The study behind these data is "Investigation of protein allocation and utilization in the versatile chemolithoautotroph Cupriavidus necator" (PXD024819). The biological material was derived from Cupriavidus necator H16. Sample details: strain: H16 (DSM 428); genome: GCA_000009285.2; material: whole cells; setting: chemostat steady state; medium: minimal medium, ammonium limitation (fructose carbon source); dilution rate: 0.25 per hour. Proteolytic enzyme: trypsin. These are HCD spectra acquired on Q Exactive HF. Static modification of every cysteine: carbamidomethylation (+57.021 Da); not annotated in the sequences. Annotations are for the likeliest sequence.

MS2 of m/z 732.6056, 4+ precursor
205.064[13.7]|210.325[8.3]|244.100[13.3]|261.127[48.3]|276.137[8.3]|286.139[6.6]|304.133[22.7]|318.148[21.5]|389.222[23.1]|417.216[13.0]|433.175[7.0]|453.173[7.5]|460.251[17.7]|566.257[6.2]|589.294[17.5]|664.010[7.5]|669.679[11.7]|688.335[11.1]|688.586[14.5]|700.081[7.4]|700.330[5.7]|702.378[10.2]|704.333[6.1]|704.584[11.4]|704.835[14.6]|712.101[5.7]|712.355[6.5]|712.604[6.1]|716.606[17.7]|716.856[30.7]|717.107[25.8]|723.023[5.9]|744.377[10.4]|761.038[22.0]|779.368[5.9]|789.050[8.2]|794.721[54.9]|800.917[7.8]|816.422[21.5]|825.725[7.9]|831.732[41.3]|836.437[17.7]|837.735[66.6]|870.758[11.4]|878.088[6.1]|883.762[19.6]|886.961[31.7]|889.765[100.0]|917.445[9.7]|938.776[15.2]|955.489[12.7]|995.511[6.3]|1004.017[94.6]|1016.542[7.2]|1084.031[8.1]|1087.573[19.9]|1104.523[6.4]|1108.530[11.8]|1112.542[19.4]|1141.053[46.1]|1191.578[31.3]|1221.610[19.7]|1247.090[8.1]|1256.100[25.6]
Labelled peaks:
- y4, 460.251
- y5 +E, 589.294
- y6 +L, 702.378
- y7 +N, 816.422
- y9 +SI, 1016.542
- y10 +A, 1087.573
- y13 2+ +RED, 744.377
- y14 2+ +I, 800.917
- y15 2+ +A, 836.437
- y16 2+ +T, 886.961
- y17 2+ +H, 955.489
- y18 2+ +P, 1004.017
- y18 3+, 669.679
- y19 2+ +C, 1084.031
- y19 3+, 723.023
- y20 2+ +G, 1112.542
- y21 2+ +G, 1141.053
- y21 3+, 761.038
- y22 2+ +T, 1191.578
- y22 3+, 794.721
- y23 2+ +E, 1256.100
- y23 3+, 837.735
- y24 3+ +V, 870.758
- y25 3+ +G, 889.765
- y26 3+ +M(ox), 938.776
- b2 +IM(ox), 261.127
- b3 +G, 318.148
- b4 +V, 417.216
- b7 +ETG, 704.333
- y18-NH3 2+, 995.511
- y23-H2O 2+, 1247.090
- a4, 389.222
- parent-CH4SO 4+, 716.606
- internal-M(ox)G, 205.064
- internal-GVE, 286.139
- internal-M(ox)GV, 304.133
- internal-M(ox)GVE, 433.175
- parent-CH4SO 4+ iso1, 716.856
- parent-CH4SO 4+ iso2, 717.107
Assignment: IM(ox)GVETGGCPHTAIREDASINLEAVDR
Estimated confidence: secure
Not ruled out: -
Mods: oxidation on M2; Chemical formula: C120H199N37O44S2; Theoretical neutral mass: 2926.3913 Da; Mass error: +0.7 ppm; Share of listed intensity explained: 78%; Bonds covered: 20 of 26; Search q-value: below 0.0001; Protein: Urease accessory protein UreG (ureG, Q0KCP3); Species: Cupriavidus necator; Observed mass: 2926.393 Da